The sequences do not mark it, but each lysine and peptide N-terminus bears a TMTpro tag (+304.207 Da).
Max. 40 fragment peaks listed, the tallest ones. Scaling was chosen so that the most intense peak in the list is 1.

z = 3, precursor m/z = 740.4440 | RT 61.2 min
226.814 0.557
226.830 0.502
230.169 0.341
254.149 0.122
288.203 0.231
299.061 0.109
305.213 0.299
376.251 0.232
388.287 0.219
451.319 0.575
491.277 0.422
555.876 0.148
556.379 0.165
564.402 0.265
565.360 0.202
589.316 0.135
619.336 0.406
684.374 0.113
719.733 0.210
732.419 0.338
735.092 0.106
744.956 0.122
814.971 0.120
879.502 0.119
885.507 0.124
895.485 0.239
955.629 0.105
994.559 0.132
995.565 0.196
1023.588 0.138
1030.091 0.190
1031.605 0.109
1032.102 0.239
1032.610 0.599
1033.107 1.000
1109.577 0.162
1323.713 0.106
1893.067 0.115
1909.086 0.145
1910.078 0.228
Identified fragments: 451.319 = y(1), 564.402 = y(2), 555.876 = y(4)^2, 376.251 = b(1), 491.277 = b(2), 619.336 = b(3), 732.419 = b(4), 895.485 = b(5), 994.559 = b(6), 1109.577 = b(7), 305.213 = cleaved tag, 556.379 = y(4)^2+i
Possible sequences: {"ADQIYVDNKIK": 0.99}
Modified residues: only the fixed ones | Calculated monoisotopic mass: 2218.3143 Da | Cleavages seen: 9 of 10 | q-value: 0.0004 | Source protein: Putative Mg chelatase (Bd2797, Q6MJI0) | Protein positions: 243-253

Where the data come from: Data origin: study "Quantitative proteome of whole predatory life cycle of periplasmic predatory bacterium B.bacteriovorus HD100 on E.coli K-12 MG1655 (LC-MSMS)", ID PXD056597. Sample species: Bdellovibrio bacteriovorus HD100. Proteins were cut into peptides with trypsin. Mass spectrometer: Orbitrap Fusion Lumos.